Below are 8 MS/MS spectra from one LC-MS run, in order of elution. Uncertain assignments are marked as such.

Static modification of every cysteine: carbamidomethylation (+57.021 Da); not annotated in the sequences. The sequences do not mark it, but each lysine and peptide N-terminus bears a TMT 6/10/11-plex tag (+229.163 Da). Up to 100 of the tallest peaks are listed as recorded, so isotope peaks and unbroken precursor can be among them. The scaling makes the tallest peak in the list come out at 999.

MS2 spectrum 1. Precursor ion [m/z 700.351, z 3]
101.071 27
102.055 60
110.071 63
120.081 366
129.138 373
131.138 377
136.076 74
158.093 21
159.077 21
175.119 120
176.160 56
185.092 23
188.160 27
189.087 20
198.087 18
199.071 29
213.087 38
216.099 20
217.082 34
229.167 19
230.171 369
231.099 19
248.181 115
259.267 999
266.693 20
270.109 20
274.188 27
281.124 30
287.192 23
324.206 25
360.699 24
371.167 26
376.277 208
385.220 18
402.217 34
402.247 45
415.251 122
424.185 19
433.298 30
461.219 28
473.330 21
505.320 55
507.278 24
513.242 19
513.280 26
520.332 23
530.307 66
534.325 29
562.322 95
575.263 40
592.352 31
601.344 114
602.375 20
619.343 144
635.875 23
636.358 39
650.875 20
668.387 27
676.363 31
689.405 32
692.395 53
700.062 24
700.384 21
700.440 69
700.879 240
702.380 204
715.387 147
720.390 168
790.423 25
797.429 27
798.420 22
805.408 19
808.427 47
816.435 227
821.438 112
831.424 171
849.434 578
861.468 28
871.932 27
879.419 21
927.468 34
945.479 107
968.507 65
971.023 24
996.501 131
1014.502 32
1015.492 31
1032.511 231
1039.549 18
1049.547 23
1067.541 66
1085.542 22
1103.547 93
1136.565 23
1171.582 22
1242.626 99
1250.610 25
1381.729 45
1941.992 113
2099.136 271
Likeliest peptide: GQFGTEFASETNAQQVR (99%)
Matched peaks: y1 = 175.12; y2 = 274.19; y3 = 402.25; y4 = 530.31; y5 = 601.34; y6 = 715.39; y7 = 816.44; y8 = 945.48; y9 = 1032.51; y10 = 1103.55; y11 = 1250.61; b1 = 287.19; b2 = 415.25; b3 = 562.32; b4 = 619.34; b5 = 720.39; b6 = 849.43; b7 = 996.50; b8 = 1067.54; y1-NH3 = 158.09; y3-NH3 = 385.22; y4-NH3 = 513.28; y7-H2O = 798.42; y8-H2O = 927.47; y9-H2O = 1014.50; y9-NH3 = 1015.49; y10-H2O = 1085.54; b5-H2O = 702.38; b6-H2O = 831.42; b9-H2O = 1136.57; a3 = 534.33; a5 = 692.40; a6 = 821.44; a7 = 968.51; a8 = 1039.55; internal GT = 159.08; internal SE-CO = 189.09; internal TN-H2O = 198.09; internal SE-H2O = 199.07; internal TE-H2O = 213.09; internal TN = 216.10; internal SE = 217.08; internal TE = 231.10; Imm-Q = 101.07; Imm-E = 102.06; Imm-F = 120.08; whole tag = 230.17; reporter = 129.14; reporter = 131.14

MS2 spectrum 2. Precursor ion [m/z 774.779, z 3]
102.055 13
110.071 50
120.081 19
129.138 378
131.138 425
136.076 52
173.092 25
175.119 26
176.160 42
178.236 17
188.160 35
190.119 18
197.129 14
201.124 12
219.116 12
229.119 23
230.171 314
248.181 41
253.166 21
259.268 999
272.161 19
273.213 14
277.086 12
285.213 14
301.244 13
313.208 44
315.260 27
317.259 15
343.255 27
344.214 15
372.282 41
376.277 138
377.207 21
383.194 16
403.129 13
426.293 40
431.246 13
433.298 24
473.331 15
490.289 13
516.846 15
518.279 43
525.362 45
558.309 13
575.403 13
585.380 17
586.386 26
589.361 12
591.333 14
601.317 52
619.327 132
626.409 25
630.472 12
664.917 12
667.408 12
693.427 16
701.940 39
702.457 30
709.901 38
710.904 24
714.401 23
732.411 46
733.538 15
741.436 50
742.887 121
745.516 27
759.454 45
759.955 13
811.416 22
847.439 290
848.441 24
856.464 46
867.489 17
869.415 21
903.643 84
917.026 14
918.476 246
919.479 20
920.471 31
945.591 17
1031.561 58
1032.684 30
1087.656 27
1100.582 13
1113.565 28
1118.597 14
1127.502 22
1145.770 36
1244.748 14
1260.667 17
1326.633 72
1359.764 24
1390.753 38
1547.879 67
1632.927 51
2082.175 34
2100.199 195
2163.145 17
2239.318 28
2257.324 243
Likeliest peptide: M(ox)IVTN(deam)DQELEGLKK (90%)
Matched peaks: y1 = 376.28; y2 = 733.54; y4 = 903.64; y5 = 1032.68; y5++ = 516.85; y6 = 1145.77; y8++ = 701.94; y9++ = 759.45; y10 = 1632.93; y11++ = 867.49; y12++ = 917.03; b1 = 377.21; b2 = 490.29; b3 = 589.36; b6 = 920.47; y8-NH3++ = 693.43; b2-CH4SO = 426.29; b3-CH4SO = 525.36; b4-CH4SO = 626.41; b5-CH4SO = 741.44; b6-CH4SO = 856.46; b8-CH4SO = 1113.57; Imm-E = 102.06; whole tag = 230.17; reporter = 129.14; reporter = 131.14; y9++ iso1 = 759.96

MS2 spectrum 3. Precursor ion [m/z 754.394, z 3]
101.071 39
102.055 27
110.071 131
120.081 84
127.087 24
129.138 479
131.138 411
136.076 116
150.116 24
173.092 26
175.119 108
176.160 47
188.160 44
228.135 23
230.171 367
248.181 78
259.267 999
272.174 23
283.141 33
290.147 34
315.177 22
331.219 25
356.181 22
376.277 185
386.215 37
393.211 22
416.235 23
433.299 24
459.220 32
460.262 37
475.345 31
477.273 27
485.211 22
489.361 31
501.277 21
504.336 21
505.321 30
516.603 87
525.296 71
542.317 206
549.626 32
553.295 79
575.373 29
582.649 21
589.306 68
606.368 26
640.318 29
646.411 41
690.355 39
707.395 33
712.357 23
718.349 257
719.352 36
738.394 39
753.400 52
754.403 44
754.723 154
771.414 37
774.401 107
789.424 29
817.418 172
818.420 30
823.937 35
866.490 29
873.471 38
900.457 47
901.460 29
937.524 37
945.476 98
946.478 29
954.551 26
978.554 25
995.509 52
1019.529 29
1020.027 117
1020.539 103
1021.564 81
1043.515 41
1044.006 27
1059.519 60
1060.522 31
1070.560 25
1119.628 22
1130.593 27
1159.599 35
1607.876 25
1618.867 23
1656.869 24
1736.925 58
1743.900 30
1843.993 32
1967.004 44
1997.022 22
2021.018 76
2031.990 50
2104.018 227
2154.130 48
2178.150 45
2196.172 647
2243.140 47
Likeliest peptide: TEEEVQNVM(ox)AILDRNPR picked at isotope +2 (99%)
Matched peaks: y1 = 175.12; y2 = 272.17; y3 = 386.22; y4 = 542.32; y8 = 954.55; y13++ = 771.41; y15++ = 900.46; b1 = 331.22; b2 = 460.26; b3 = 589.31; b4 = 718.35; b5 = 817.42; b6 = 945.48; b7 = 1059.52; y4-NH3 = 525.30; y5-NH3 = 640.32; y7-NH3 = 866.49; y8-NH3 = 937.52; a4 = 690.36; a5 = 789.42; Imm-Q = 101.07; Imm-E = 102.06; whole tag = 230.17; reporter = 129.14; reporter = 131.14; b4 iso1 = 719.35; b5 iso1 = 818.42; b6 iso1 = 946.48; b7 iso1 = 1060.52

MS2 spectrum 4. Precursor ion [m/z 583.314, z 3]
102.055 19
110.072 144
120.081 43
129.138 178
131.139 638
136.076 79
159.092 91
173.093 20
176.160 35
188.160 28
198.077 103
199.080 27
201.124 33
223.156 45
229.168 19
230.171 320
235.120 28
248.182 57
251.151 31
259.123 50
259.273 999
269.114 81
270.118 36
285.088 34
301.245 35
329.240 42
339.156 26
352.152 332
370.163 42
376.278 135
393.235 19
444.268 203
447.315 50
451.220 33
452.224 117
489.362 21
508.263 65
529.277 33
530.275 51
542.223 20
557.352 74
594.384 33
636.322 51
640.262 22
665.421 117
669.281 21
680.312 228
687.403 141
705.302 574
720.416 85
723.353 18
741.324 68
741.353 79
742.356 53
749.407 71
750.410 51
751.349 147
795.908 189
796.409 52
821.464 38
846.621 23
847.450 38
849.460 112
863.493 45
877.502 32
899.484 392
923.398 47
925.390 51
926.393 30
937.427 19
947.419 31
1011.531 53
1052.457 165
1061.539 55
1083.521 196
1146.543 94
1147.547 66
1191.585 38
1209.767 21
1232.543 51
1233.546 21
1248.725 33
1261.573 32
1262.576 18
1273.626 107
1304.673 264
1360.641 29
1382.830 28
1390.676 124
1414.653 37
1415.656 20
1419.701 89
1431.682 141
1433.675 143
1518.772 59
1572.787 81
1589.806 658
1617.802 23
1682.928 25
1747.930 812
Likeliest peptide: VDLYEPDAFAK with a sodium ion in place of a proton (+21.982 Da) (unlocalised) (90%)
Matched peaks: y1 = 376.28; y2 = 447.32; y3 = 594.38; y4 = 665.42; y6 = 899.48; y8 = 1191.59; y9 = 1304.67; y10 = 1419.70; b1 = 329.24; b2 = 444.27; b3 = 557.35; b4 = 720.42; b5 = 849.46; b7 = 1083.52; a1 = 301.25; a5 = 821.46; parent = 1747.93; Imm-E = 102.06; Imm-F = 120.08; Imm-Y = 136.08; whole tag = 230.17; reporter = 129.14; reporter = 131.14

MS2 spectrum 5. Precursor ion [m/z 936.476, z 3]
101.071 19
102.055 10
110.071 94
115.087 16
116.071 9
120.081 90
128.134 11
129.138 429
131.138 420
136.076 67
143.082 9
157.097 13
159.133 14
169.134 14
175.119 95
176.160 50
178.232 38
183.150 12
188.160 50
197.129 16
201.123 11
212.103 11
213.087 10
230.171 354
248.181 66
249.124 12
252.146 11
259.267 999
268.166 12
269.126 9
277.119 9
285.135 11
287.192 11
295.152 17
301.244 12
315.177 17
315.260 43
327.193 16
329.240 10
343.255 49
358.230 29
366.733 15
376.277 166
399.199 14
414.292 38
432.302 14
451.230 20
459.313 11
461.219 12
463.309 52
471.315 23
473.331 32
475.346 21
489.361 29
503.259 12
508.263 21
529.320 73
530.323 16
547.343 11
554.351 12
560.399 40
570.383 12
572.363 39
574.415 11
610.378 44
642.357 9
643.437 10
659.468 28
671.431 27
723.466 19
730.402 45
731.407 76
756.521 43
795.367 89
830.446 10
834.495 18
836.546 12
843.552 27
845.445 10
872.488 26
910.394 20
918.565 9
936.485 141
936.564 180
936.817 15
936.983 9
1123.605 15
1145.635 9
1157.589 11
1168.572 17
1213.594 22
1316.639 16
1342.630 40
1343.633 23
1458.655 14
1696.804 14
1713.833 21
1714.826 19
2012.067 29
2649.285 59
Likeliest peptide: GALTVYFSDEKVEN(deam)YEQAER (80%)
Matched peaks: y1 = 175.12; y4 = 503.26; y6 = 795.37; y7 = 910.39; b1 = 287.19; b2 = 358.23; b3 = 471.32; b4 = 572.36; b5 = 671.43; b6 = 834.50; b4-H2O = 554.35; a5 = 643.44; parent+++ = 936.49; Imm-Q = 101.07; Imm-E = 102.06; Imm-F = 120.08; Imm-Y = 136.08; whole tag = 230.17; reporter = 128.13; reporter = 129.14; reporter = 131.14; parent+++ iso1 = 936.82

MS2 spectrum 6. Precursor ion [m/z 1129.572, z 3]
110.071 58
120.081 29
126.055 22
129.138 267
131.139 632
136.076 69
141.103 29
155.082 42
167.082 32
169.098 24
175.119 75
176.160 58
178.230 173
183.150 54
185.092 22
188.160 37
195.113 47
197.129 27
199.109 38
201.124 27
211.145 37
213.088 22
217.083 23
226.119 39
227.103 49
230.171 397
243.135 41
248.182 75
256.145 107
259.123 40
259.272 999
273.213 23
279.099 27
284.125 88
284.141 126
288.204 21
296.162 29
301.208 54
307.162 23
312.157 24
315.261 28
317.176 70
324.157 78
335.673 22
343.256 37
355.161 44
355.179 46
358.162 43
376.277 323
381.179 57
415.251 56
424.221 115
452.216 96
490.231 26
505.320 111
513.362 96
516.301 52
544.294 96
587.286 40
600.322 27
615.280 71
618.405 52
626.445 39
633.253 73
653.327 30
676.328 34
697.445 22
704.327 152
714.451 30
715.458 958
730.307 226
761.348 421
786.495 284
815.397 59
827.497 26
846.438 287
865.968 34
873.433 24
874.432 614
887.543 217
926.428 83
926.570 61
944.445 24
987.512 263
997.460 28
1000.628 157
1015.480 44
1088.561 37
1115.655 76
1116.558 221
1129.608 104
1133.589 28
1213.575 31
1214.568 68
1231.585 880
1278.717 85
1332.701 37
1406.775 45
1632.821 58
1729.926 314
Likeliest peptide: ANECGILEDPWAAPPEGAYDLTAPLEK picked at isotope +1 (99%)
Matched peaks: y1 = 376.28; y2 = 505.32; y3 = 618.41; y4 = 715.46; y5 = 786.50; y6 = 887.54; y7 = 1000.63; y8 = 1115.66; y9 = 1278.72; y11 = 1406.78; y14 = 1729.93; b1 = 301.21; b2 = 415.25; b3 = 544.29; b4 = 704.33; b5 = 761.35; b6 = 874.43; b7 = 987.51; b8 = 1116.56; b9 = 1231.59; y4-H2O = 697.45; y23-H2O++ = 1332.70; b9-H2O = 1213.58; b9-NH3 = 1214.57; a1 = 273.21; a3 = 516.30; a4 = 676.33; a6 = 846.44; a8 = 1088.56; internal AP-CO = 141.10; internal AP = 169.10; internal PL-CO = 183.15; internal DP-CO = 185.09; internal PP = 195.11; internal PE-CO = 199.11; internal PL = 211.15; internal DP = 213.09; internal PE = 227.10; internal LE = 243.14; internal PW-CO = 256.15; internal YD = 279.10; internal PEG = 284.13; internal PW = 284.14; internal PPE = 324.16; internal PEGA = 355.16; internal PWA = 355.18; internal LED = 358.16; internal PPEG = 381.18; internal PPEGA = 452.22; internal PPEGAY = 615.28; internal PEGAYD = 633.25; Imm-Y = 136.08; whole tag = 230.17; reporter = 129.14; reporter = 131.14

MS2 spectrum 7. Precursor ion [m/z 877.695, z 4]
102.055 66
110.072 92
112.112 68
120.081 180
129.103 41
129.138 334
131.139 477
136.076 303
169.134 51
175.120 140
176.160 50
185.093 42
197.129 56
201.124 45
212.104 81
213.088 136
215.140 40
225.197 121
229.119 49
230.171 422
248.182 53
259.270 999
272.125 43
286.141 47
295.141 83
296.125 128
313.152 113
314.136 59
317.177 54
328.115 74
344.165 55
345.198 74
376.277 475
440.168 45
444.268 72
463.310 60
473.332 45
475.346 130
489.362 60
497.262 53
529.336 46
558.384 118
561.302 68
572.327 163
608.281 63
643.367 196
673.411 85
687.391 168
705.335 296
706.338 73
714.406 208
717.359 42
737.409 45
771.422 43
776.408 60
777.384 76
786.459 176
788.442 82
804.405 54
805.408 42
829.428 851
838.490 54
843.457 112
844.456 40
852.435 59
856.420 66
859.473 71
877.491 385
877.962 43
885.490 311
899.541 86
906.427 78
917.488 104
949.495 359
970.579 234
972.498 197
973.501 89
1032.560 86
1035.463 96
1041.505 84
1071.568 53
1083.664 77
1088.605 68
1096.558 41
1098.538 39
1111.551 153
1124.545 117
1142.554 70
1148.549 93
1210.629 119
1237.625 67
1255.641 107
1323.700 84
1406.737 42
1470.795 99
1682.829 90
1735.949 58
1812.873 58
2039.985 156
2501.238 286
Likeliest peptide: DVQAADPDTLPNTYLQYYLFPDDM(ox)VK picked at isotope +1 (95%)
Matched peaks: y1 = 376.28; y2 = 475.35; y4 = 737.41; y5 = 852.44; y6 = 949.50; y7 = 1096.56; b1 = 345.20; b2 = 444.27; b3 = 572.33; b4 = 643.37; b5 = 714.41; b6 = 829.43; b8 = 1041.51; b9 = 1142.55; b10 = 1255.64; y3-CH4SO = 558.38; y4-CH4SO = 673.41; y5-CH4SO = 788.44; y6-CH4SO = 885.49; y7-CH4SO = 1032.56; b9-H2O = 1124.55; b10-H2O = 1237.63; internal PNT-H2O = 295.14; internal PDT-H2O = 296.13; internal PNT = 313.15; internal PDT = 314.14; internal DPD = 328.12; internal PNTYLQ = 717.36; Imm-F = 120.08; Imm-Y = 136.08; whole tag = 230.17; reporter = 129.14; reporter = 131.14

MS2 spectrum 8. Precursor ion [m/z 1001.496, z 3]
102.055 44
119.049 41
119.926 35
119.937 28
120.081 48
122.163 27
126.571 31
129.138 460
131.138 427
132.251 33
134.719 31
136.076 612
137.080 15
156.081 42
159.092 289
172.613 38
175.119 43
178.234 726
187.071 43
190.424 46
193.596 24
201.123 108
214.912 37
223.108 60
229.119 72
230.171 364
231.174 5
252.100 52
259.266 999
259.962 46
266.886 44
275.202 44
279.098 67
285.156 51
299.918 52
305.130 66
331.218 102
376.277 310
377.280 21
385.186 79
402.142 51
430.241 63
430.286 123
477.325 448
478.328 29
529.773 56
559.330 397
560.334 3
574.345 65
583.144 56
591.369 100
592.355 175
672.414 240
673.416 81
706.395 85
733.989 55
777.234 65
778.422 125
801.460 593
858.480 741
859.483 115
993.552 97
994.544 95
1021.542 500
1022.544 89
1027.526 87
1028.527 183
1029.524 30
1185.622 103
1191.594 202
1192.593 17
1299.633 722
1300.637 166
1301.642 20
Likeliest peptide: TVEIEGYYDINVWYSYADN(deam)TK (85%)
Matched peaks: y1 = 376.28; y2 = 477.33; y3 = 592.36; y5 = 778.42; b1 = 331.22; b2 = 430.29; b3 = 559.33; b4 = 672.41; b5 = 801.46; b6 = 858.48; b7 = 1021.54; b9 = 1299.63; y3-H2O = 574.35; a7 = 993.55; internal EG = 187.07; internal VE-CO = 201.12; internal VE = 229.12; internal YD = 279.10; Imm-E = 102.06; Imm-Y = 136.08; Imm-W = 159.09; whole tag = 230.17; reporter = 129.14; reporter = 131.14; Imm-Y iso1 = 137.08; whole tag iso1 = 231.17; y1 iso1 = 377.28; y2 iso1 = 478.33; b3 iso1 = 560.33; b4 iso1 = 673.42; b6 iso1 = 859.48; b7 iso1 = 1022.54; b9 iso1 = 1300.64; b9 iso2 = 1301.64

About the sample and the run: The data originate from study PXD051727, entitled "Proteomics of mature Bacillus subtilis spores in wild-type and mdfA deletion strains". Taxon: Bacillus subtilis PY79. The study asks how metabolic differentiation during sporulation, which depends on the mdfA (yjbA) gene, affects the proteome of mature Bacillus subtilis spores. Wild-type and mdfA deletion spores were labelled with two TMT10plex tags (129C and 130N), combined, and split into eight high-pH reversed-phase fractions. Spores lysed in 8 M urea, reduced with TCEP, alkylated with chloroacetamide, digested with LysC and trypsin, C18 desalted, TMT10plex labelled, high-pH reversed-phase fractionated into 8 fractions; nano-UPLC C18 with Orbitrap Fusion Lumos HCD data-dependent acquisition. Protease for the digest: trypsin.